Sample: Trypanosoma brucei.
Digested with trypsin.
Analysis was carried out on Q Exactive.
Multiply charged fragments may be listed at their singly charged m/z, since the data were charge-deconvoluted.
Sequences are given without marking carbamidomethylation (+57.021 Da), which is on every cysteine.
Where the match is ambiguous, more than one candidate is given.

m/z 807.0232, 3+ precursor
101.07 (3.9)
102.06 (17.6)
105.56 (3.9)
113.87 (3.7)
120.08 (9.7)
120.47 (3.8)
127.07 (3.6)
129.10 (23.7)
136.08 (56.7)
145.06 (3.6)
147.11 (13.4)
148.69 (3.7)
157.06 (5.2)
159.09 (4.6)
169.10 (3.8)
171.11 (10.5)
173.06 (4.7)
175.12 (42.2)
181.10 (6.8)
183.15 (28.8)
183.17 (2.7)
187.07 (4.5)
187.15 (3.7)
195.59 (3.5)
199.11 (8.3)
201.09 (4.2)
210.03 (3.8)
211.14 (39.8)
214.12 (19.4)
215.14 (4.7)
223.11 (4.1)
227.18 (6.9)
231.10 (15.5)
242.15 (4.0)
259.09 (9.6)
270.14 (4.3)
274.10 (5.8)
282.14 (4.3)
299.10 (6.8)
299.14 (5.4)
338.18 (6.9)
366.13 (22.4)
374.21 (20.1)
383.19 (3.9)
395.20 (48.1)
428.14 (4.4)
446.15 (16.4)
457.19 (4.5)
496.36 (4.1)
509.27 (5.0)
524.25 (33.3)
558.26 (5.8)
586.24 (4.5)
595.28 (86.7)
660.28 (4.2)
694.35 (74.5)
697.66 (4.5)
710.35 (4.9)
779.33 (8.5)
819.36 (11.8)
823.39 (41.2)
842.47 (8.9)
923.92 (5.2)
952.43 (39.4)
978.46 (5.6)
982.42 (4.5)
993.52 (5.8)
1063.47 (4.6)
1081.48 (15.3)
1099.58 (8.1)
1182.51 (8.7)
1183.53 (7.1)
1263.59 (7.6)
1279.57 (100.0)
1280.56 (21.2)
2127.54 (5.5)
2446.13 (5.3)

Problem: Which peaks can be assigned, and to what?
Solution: 175.12: y1, 338.18: y2, 395.20: y3, 524.25: y4, 595.28: y5, 694.35: y6, 823.39: y7, 952.43: y8, 1081.48: y9, 1182.51: y10, 1279.57: y11, 173.06: b2, 446.15: b5, 819.36: b8, 982.42: b9, 1063.47: y9-H2O, 978.46: y17-H2O(2+), 299.10: b4-H2O, 428.14: b5-H2O, 145.06: a2, 171.11: internal-VA, 181.10: internal-TP-H2O, 183.15: internal-PL-CO, 187.07: internal-GE, 199.11: internal-TP, 201.09: internal-AE, 211.14: internal-PL, 231.10: internal-TE, 259.09: internal-EE, 274.10: internal-SGE, 374.21: internal-PLY, 457.19: internal-PTEE, 586.24: internal-PTEEE, 102.06: E immonium, 136.08: Y immonium

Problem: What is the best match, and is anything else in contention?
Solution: GDSGEPLYYGTPTEEEVAEGYR, 99%

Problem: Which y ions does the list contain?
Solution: y1, y2, y3, y4, y5, y6, y7, y8, y9, y10 and y11.

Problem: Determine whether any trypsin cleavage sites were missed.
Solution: The peptide contains none.

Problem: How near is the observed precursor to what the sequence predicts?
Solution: Taking 807.0239 as the calculated m/z, the error equals -0.9 ppm.